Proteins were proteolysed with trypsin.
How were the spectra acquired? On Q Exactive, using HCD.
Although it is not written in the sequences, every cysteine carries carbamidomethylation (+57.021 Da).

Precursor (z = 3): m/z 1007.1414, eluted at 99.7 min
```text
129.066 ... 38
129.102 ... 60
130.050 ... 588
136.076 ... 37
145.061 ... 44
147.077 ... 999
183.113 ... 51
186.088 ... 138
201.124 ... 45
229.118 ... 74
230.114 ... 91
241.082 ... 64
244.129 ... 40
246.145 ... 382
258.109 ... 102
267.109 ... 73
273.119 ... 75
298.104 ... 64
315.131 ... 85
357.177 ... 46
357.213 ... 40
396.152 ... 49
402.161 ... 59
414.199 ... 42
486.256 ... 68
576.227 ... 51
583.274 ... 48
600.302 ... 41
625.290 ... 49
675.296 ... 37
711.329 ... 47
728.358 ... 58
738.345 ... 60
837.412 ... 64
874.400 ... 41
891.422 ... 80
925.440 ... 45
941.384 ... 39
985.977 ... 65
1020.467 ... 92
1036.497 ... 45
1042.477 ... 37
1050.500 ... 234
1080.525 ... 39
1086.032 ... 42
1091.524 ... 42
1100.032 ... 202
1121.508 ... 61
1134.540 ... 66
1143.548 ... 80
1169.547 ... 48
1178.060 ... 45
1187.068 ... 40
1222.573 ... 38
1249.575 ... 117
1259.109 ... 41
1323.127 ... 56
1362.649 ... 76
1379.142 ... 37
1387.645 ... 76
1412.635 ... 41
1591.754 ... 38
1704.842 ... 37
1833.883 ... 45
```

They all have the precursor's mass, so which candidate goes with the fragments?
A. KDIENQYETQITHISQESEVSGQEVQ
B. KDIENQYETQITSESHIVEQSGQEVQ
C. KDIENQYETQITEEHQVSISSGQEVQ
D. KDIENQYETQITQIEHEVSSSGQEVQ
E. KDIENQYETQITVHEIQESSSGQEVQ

The peptide is KDIENQYETQITQIEHEVSSSGQEVQ (D). The matched b and y ions number 17 for A, 17 for B, 18 for C, 23 for D and 19 for E.

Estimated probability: 0.99
Fragment assignments: {"y1-18": 129.066, "y1-17": 130.050, "imm Y": 136.076, "internal SG": 145.061, "y1": 147.077, "internal GQ": 186.088, "y2-17": 229.118, "internal TQ": 230.114, "b2": 244.129, "y2": 246.145, "internal QE": 258.109, "internal EH": 267.109, "internal SGQ": 273.119, "internal GQE": 315.131, "y3-18": 357.177, "b3": 357.213, "internal EHE": 396.152, "internal SGQE": 402.161, "internal GQEV": 414.199, "b4": 486.256, "b5-17": 583.274, "b5": 600.302, "b10^2": 625.290, "b6-17": 711.329, "b6": 728.358, "b7-17": 874.400, "b7": 891.422, "b16^2": 985.977, "b8": 1020.467, "b17^2": 1050.500, "b18-17^2": 1091.524, "b18^2": 1100.032, "b9": 1121.508, "b19-18^2": 1134.540, "b19^2": 1143.548, "b20-18^2": 1178.060, "b20^2": 1187.068, "b10": 1249.575, "b23^2": 1323.127, "b11": 1362.649, "b24-17^2": 1379.142, "b24^2": 1387.645, "b13": 1591.754, "b14": 1704.842, "b15": 1833.883}